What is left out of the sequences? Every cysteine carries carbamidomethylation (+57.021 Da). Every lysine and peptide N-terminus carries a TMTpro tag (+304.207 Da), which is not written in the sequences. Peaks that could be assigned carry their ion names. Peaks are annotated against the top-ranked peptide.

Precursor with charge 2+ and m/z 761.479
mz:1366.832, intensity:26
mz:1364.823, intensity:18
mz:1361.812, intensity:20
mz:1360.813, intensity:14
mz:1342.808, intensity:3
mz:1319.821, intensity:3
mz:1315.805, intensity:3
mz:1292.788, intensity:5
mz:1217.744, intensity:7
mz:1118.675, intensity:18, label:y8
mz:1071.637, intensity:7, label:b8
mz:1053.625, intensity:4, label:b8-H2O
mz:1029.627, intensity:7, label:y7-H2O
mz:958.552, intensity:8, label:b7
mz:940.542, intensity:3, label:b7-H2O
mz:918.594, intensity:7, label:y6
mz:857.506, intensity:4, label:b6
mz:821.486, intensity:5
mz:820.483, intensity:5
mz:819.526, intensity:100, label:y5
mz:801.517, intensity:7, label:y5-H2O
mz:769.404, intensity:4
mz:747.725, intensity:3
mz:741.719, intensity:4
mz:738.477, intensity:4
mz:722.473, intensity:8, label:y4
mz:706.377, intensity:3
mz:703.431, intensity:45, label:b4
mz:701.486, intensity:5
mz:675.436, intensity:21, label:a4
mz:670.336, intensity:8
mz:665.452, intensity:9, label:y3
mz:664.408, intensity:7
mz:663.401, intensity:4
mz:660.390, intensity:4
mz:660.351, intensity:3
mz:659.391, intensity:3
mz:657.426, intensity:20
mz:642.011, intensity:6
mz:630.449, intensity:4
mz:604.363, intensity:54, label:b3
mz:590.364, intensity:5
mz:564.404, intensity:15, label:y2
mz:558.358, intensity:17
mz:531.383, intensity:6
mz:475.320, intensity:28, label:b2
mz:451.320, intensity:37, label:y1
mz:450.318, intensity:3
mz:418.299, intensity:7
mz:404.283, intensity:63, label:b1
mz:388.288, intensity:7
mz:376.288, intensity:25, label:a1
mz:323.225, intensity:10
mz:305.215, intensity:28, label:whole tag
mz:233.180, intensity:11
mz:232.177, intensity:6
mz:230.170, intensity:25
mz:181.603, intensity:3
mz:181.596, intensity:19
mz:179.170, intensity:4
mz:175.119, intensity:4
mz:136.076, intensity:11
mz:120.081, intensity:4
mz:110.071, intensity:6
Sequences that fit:
1. VAT[Formyl]VPGTLK, very likely, 90%
PTMs: formylation on T3 | Formula: C57[13C]14H122N12[15N]4O19 | Share of listed intensity explained: 60% | Bonds covered: 8 of 8 | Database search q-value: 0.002 | Source protein: Large ribosomal subunit protein uL30 (Rpl7, P14148) | Taxon: Mus musculus | Order taken from the database: none

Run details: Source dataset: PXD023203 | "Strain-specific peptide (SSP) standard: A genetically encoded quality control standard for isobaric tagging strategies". Sample from Mus musculus. For digestion, trypsin was used. The mass spectrometer used was Orbitrap Eclipse, with HCD as the fragmentation method.